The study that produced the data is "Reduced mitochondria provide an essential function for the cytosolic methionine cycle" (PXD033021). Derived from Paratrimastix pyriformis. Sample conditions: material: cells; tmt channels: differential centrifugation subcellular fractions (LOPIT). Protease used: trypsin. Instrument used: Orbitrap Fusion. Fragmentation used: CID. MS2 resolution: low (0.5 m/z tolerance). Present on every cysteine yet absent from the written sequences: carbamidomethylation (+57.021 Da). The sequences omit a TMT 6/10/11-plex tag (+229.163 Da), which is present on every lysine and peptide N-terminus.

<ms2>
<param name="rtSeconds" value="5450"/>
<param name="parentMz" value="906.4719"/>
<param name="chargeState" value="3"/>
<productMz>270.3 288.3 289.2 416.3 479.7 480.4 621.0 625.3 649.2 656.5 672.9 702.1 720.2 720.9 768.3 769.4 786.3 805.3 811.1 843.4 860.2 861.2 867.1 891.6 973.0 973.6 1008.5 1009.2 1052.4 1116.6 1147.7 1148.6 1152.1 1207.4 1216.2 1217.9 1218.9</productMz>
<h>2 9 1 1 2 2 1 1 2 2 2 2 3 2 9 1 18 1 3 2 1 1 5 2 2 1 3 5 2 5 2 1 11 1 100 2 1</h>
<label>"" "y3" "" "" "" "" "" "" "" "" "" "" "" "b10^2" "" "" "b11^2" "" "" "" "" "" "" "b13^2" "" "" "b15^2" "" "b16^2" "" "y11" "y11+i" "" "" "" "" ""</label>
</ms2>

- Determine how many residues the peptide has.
  The peptide has 22 residues.

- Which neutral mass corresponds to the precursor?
  From (m/z − 1.00728) × 3 we get 2716.394 Da.

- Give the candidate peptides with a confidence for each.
  EEIKPGQAGAMPNYASQAQPAT, secure, 99%

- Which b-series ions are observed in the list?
  b10, b11, b13, b15 and b16.

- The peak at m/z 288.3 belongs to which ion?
  The peak at m/z 288.3 is assigned to y3, which represents the last 3 residues (PAT), charge 1+.